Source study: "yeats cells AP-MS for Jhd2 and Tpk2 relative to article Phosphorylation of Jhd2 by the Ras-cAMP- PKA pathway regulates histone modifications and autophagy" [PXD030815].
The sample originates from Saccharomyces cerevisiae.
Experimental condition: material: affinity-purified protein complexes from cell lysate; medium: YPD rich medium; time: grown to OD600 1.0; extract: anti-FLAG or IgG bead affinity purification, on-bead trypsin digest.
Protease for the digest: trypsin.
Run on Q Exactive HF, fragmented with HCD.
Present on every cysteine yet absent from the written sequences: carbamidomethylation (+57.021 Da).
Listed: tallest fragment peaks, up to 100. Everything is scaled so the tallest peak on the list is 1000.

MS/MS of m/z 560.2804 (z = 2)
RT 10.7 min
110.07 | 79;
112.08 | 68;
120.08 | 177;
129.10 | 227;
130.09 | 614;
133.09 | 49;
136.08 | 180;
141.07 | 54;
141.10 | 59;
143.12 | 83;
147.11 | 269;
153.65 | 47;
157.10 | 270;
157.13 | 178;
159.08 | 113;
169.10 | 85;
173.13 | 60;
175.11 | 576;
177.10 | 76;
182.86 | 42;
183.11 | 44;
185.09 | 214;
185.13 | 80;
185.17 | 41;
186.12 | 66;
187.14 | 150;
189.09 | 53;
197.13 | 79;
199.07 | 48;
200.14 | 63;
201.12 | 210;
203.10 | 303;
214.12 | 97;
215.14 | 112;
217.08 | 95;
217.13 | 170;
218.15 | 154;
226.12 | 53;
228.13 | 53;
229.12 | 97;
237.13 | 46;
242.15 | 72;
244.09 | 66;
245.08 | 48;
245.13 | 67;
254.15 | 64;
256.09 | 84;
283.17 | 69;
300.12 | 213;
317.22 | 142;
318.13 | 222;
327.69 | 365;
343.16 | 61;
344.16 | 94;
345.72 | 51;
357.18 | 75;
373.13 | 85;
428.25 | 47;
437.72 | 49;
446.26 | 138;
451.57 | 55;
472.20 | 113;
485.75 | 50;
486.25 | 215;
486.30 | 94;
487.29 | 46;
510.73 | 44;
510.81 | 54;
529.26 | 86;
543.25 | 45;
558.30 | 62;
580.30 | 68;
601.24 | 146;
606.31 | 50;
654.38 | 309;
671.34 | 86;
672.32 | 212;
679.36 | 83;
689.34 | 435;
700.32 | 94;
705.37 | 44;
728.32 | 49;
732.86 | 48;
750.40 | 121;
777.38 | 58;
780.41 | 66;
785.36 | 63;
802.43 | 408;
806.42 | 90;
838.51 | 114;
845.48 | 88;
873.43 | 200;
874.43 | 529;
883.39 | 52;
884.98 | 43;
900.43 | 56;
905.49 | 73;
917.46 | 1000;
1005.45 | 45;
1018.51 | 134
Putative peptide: TTDLQDEVAK 99%
Mods: none | Elemental formula: C46H78N12O20 | Calculated monoisotopic mass: 1118.5455 Da | Share of listed intensity explained: 48% | Backbone bonds with an ion: 8 of 9 | Protein match: Importin subunit beta-4 (KAP123, P40069) | Location: 425-434 | Measured neutral mass: 1118.546 Da | Cleavage: one end was not made by the enzyme | Order not fixed by the main ion series: Q5-D6
Peak identities: 129.10 [y1-H2O], 130.09 [y1-NH3], 147.11 [y1], 175.11 [a2], 185.09 [b2-H2O], 189.09 [internal TD-CO], 199.07 [internal TD-H2O], 200.14 [y2-H2O], 201.12 [y2-NH3], 203.10 [b2], 217.08 [internal TD], 218.15 [y2], 229.12 [internal DL], 242.15 [internal LQ], 244.09 [internal QD], 245.08 [internal DE], 300.12 [b3-H2O], 317.22 [y3], 318.13 [b3], 357.18 [internal DLQ], 373.13 [internal QDE], 428.25 [y4-H2O], 446.26 [y4], 472.20 [internal DLQD], 672.32 [y6-NH3], 689.34 [y6], 802.43 [y7], 900.43 [y8-NH3], 917.46 [y8], 1018.51 [y9]